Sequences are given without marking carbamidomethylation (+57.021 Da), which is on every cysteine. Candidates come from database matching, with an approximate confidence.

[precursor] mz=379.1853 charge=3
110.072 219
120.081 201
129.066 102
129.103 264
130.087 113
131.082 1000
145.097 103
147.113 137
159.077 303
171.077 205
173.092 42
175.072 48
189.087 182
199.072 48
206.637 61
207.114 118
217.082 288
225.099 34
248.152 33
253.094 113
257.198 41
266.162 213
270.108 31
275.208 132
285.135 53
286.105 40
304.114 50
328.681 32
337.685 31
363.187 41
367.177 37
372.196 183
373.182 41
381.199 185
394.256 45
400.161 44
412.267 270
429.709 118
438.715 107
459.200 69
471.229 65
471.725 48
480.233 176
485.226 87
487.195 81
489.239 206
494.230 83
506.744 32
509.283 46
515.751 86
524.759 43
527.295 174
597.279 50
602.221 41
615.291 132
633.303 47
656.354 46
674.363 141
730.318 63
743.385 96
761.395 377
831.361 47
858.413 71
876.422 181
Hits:
#1 SATDSFDHKK (0.99)
PTMs: none; Error: +3.1 ppm; Intensity explained: 82%; Cleavages seen: 9 of 9; From protein: Parvalbumin alpha (PVALB, P20472); Residues: 20-29; Taxon: Homo sapiens
Peak assignments:
  110.072 imm H
  120.081 imm F
  129.103 y1-H2O
  130.087 y1-NH3
  131.082 a2
  145.097 int(AT-CO)
  147.113 y1
  159.077 b2
  173.092 int(AT)
  189.087 int(TD-CO)
  199.072 int(TD-H2O)
  206.637 y3^2
  217.082 int(TD)
  225.099 int(DH-CO)
  253.094 int(DH)
  257.198 y2-H2O
  266.162 int(HK)
  275.208 y2
  286.105 int(TDS-H2O)
  304.114 int(TDS)
  328.681 y5-H2O^2
  337.685 y5^2
  372.196 y6-H2O^2
  373.182 precursor-H2O^3
  381.199 y6^2
  394.256 y3-H2O
  400.161 int(FDH)
  412.267 y3
  429.709 y7-H2O^2
  438.715 y7^2
  480.233 y8-H2O^2
  487.195 int(SFDH)
  489.239 y8^2
  509.283 y4-H2O
  515.751 y9-H2O^2
  524.759 y9^2
  527.295 y4
  656.354 y5-H2O
  674.363 y5
  743.385 y6-H2O
  761.395 y6
  858.413 y7-H2O
  876.422 y7

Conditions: The material is from Homo sapiens. The experiment used HCD for fragmentation.